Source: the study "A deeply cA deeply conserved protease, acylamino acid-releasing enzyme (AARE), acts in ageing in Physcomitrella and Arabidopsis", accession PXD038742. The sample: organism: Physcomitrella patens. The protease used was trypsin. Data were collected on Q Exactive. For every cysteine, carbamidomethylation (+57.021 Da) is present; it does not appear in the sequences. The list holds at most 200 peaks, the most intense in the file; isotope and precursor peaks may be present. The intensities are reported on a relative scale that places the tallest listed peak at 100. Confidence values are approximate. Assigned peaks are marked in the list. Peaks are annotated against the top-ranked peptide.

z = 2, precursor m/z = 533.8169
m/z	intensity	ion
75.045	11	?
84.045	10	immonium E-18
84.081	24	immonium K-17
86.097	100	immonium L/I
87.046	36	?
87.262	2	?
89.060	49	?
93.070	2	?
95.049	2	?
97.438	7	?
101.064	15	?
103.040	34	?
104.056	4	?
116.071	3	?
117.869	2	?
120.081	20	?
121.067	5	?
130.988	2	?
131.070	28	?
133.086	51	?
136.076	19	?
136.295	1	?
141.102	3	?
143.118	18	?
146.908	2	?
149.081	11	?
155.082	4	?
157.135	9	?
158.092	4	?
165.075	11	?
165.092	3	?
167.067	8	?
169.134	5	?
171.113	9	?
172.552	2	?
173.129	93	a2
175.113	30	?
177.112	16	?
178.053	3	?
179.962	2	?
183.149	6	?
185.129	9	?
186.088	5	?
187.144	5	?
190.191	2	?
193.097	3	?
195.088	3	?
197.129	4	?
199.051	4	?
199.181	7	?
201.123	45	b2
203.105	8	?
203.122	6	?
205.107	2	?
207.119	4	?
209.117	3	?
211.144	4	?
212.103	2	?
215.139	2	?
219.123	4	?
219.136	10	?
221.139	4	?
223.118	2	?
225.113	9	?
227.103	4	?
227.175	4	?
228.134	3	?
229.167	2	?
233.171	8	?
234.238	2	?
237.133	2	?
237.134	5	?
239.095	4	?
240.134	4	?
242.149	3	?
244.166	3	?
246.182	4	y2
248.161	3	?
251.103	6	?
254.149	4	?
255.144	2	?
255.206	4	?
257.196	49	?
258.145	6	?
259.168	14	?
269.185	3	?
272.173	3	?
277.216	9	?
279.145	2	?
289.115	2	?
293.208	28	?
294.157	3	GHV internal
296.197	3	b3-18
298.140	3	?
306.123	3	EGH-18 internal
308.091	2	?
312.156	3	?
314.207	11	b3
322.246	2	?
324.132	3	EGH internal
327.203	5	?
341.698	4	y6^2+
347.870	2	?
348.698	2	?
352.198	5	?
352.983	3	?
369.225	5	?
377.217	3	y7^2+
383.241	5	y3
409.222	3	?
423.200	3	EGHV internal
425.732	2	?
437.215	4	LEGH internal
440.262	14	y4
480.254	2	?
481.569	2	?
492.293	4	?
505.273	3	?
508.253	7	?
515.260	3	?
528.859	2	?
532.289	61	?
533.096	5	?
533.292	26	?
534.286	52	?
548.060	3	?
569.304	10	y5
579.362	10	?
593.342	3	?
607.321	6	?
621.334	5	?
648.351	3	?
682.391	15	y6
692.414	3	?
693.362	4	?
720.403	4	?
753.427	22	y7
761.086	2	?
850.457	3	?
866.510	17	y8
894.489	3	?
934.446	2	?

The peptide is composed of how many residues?
The peptide has 10 residues.

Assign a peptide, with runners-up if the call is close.
1. SILALEGHVK - very strong

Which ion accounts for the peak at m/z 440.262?
That's y4 at m/z 440.262, in other words the last 4 residues (GHVK), charge 1+.

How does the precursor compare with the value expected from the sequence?
+0.9 ppm, based on a calculated m/z of 533.8164.

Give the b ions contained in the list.
b2 and b3.